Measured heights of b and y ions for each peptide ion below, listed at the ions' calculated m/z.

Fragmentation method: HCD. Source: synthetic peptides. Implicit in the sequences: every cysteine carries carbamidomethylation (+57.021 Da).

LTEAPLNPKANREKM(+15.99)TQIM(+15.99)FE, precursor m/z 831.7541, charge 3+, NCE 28
- "148.060","12" [y1]
- "215.139","47" [b2]
- "295.129","30" [y2]
- "344.182","21" [b3]
- "415.219","16" [b4]
- "442.164","16" [y3]
- "739.398","5" [b7]
- "855.454","3" [b15^2]
- "877.932","22" [y14^2]
- "934.953","11" [y15^2]
- "970.007","10" [b17^2]
- "991.495","9" [y16^2]
- "1026.549","11" [b18^2]
- "1040.022","100" [y17^2]
- "1059.485","6" [y8]
- "1075.540","23" [y18^2]
- "1100.067","12" [b19^2]
- "1140.062","34" [y19^2]
- "1190.585","12" [y20^2]

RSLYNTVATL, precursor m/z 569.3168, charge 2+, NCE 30
- "132.102","18" [y1]
- "233.150","70" [y2]
- "244.140","1" [b2]
- "304.187","7" [y3]
- "317.669","3" [b5^2]
- "357.224","5" [b3]
- "368.193","32" [b6^2]
- "417.727","14" [b7^2]
- "453.246","6" [b8^2]
- "503.769","9" [b9^2]
- "520.288","10" [b4]
- "634.331","22" [b5]
- "735.378","84" [b6]
- "834.447","80" [b7]
- "905.484","100" [b8]
- "1006.532","15" [b9]

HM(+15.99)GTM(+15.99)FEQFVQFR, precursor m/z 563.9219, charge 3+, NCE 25
- "175.119","8" [y1]
- "222.089","2" [b4^2]
- "275.161","6" [y4^2]
- "285.102","2" [b2]
- "295.607","15" [b5^2]
- "322.187","17" [y2]
- "348.695","7" [y5^2]
- "369.141","11" [b6^2]
- "412.724","5" [y6^2]
- "433.662","38" [b7^2]
- "443.171","6" [b4]
- "450.246","46" [y3]
- "497.691","12" [b8^2]
- "549.314","67" [y4]
- "571.226","21" [b9^2]
- "590.206","79" [b5]
- "620.760","2" [b10^2]
- "696.383","100" [y5]
- "737.275","58" [b6]
- "824.441","94" [y6]
- "866.317","26" [b7]
- "953.484","11" [y7]
- "994.376","29" [b8]
- "1100.552","2" [y8]
- "1141.444","6" [b9]